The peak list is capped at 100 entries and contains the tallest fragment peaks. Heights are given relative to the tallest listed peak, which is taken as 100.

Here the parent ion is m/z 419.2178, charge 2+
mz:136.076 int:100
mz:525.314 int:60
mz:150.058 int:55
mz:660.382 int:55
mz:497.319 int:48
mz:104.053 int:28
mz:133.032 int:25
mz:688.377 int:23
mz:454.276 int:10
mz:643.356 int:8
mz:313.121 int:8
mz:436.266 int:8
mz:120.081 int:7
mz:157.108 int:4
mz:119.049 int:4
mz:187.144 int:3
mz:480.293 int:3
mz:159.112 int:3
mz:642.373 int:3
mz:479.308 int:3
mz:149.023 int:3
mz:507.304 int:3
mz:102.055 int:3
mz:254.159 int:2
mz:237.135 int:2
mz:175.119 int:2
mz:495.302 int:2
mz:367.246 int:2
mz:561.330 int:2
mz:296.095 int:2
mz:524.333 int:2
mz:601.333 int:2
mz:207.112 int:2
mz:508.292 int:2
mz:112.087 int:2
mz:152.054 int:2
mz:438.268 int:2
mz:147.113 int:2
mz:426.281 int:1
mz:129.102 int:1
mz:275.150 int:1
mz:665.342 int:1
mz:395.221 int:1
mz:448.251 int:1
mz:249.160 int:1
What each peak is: 150.058: y1, 313.121: y2, 254.159: b2, 367.246: b3, 454.276: b4, 525.314: b5, 688.377: b6, 237.135: b2-NH3, 436.266: b4-H2O, 507.304: b5-H2O, 508.292: b5-NH3, 426.281: a4, 497.319: a5, 660.382: a6, 104.053: imm(M), 112.087: imm(R-NH3), 136.076: imm(Y)
Call: RPLSAYM
ID confidence: firm
PTMs: none; Chemical formula: C37H60N10O10S; Monoisotopic mass: 836.4215 Da; Precursor error: -0.5 ppm; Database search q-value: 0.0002; Precursor neutral mass: 836.421 Da; Residues whose order the peaks leave open: R1-P2

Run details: The biological source of the sample is Drosophila melanogaster. The digest was prepared with trypsin. Fragmentation: HCD; instrument: Q Exactive.